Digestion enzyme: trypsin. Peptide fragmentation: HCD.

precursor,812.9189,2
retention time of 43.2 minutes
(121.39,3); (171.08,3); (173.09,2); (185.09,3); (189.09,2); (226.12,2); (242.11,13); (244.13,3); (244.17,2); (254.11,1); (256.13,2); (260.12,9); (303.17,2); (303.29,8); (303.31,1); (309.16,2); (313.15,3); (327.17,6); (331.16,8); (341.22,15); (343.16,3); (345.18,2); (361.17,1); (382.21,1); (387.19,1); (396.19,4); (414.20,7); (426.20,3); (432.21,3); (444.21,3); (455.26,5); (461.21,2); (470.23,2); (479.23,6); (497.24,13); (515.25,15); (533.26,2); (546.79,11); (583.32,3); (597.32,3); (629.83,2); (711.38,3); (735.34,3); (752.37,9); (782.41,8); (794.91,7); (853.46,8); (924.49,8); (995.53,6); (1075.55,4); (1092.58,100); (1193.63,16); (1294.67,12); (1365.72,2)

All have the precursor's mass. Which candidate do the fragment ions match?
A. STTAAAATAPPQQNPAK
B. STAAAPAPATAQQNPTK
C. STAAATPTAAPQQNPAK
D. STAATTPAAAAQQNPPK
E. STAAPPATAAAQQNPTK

D, which is STAATTPAAAAQQNPPK. The number of matched b and y ions is 6 for A, 5 for B, 8 for C, 20 for D and 5 for E.

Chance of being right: 99%
Ion assignments:
* 244.17 = y2
* 341.22 = y3
* 455.26 = y4
* 583.32 = y5
* 711.38 = y6
* 782.41 = y7
* 853.46 = y8
* 924.49 = y9
* 995.53 = y10
* 1092.58 = y11
* 546.79 = y11++
* 1193.63 = y12
* 597.32 = y12++
* 1294.67 = y13
* 1365.72 = y14
* 189.09 = b2
* 260.12 = b3
* 331.16 = b4
* 432.21 = b5
* 533.26 = b6
* 1075.55 = y11-NH3
* 171.08 = b2-H2O
* 242.11 = b3-H2O
* 313.15 = b4-H2O
* 414.20 = b5-H2O
* 515.25 = b6-H2O
* 303.17 = a4
* 173.09 = int TA
* 226.12 = int TAA-H2O
* 244.13 = int TAA
* 309.16 = int NPP
* 345.18 = int TAAT
* 382.21 = int PAAAA